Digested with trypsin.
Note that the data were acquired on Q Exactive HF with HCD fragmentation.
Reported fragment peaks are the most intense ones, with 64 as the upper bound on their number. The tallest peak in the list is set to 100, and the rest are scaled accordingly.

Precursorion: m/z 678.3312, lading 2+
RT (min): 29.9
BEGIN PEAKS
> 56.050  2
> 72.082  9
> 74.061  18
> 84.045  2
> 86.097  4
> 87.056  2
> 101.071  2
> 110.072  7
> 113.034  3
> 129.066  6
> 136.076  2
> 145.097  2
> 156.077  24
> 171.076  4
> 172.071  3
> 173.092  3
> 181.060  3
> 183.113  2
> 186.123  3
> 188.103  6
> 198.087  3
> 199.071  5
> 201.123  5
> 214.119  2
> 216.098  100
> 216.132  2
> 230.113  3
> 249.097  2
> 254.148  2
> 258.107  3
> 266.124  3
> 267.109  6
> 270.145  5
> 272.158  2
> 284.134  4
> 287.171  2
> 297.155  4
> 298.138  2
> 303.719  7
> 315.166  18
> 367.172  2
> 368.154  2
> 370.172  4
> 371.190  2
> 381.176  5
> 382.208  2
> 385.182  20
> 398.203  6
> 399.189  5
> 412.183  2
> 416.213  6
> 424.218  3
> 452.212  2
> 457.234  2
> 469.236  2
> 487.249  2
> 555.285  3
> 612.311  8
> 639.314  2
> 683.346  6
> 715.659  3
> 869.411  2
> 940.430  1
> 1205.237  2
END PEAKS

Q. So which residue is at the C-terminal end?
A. Histidine, written H.

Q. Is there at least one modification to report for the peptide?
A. Modifications to report: none.

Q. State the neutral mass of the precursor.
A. 1354.648 Da = 2 × (m/z − 1.00728).

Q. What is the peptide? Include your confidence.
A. TNVTAGEAGGITQH
Chance of being right: 99%

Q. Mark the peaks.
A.
| m/z | ion |
|---|---|
| 72.082 | V immonium |
| 74.061 | a1 |
| 84.045 | E-H2O immonium |
| 86.097 | L/I immonium |
| 87.056 | N immonium |
| 101.071 | Q immonium |
| 110.072 | H immonium |
| 129.066 | internal-AG |
| 145.097 | internal-TA-CO |
| 156.077 | y1 |
| 173.092 | internal-TA |
| 183.113 | internal-VT-H2O |
| 186.123 | internal-NV-CO |
| 188.103 | a2 |
| 198.087 | b2-H2O |
| 199.071 | b2-NH3 |
| 201.123 | internal-VT |
| 214.119 | internal-NV |
| 216.098 | b2 |
| 230.113 | internal-TQ |
| 254.148 | internal-VTA-H2O |
| 258.107 | internal-AGE |
| 266.124 | y2-H2O |
| 267.109 | y2-NH3 |
| 272.158 | internal-VTA |
| 284.134 | y2 |
| 287.171 | a3 |
| 297.155 | b3-H2O |
| 298.138 | b3-NH3 |
| 315.166 | b3 |
| 367.172 | y3-H2O |
| 368.154 | y3-NH3 |
| 385.182 | y3 |
| 398.203 | b4-H2O |
| 399.189 | b4-NH3 |
| 416.213 | b4 |
| 469.236 | b5-H2O |
| 487.249 | b5 |
| 555.285 | y5 |
| 612.311 | y6 |
| 683.346 | y7 |
| 869.411 | y9 |

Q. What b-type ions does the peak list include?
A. b2, b3, b4 and b5.

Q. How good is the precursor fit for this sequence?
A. Referenced to the computed m/z of 678.3311, the error is +0.1 ppm.

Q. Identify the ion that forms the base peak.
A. The signal at m/z 216.098 is annotated b2: the first 2 residues (TN), charge 1+.